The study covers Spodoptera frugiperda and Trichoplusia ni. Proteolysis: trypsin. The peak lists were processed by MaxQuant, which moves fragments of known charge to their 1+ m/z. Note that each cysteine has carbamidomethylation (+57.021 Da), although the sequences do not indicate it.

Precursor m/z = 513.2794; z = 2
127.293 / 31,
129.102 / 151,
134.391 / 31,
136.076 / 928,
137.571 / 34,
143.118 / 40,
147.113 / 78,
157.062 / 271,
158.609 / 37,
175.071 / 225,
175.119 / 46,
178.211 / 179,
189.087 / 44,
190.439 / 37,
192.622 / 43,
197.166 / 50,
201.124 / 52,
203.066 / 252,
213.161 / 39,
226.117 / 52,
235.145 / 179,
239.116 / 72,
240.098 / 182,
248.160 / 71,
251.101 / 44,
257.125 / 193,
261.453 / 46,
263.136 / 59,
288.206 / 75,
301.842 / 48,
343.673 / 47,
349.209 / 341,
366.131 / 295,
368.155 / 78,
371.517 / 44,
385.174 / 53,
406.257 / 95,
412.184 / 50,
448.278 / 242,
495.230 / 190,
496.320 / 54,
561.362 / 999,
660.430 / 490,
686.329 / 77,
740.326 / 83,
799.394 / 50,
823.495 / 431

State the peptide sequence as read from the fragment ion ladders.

Precursor m/z 513.2794, charge 2+, neutral mass 1024.544 Da.

Beginning at water plus a proton (19.018), read the y ions from the C-terminus:
y1 147.113: +128.095 = K
y2 248.160: +101.047 = T
y3 349.209: +101.049 = T
y4 448.278: +99.069 = V
y5 561.362: +113.084 = L/I
y6 660.430: +99.068 = V
y7 823.495: +163.065 = Y
How far from the last y ion to MH+? 202.06 = possibly D + S (order not shown)

From a start of one proton (1.007), the b ions read from the N-terminal end:
b2 203.066: +202.059 = possibly A + M, or D + S (order not shown)
b3 366.131: +163.065 = Y

Putting the steps together: (202.059 Da)YVLVTTK. This is not a full sequence. Leu and Ile weigh the same, so both are written L.

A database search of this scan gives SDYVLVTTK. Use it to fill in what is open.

202.059 Da is SD, whose residues add up to 202.059.
Total: 1024.544 Da calculated, 1024.544 Da from the precursor.

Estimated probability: 99%
Identified fragments:
147.113,y1
248.160,y2
349.209,y3
448.278,y4
561.362,y5
660.430,y6
823.495,y7
203.066,b2
366.131,b3
129.102,y1-18
175.071,a2
201.124,VT internal
213.161,VL internal
136.076,imm. Y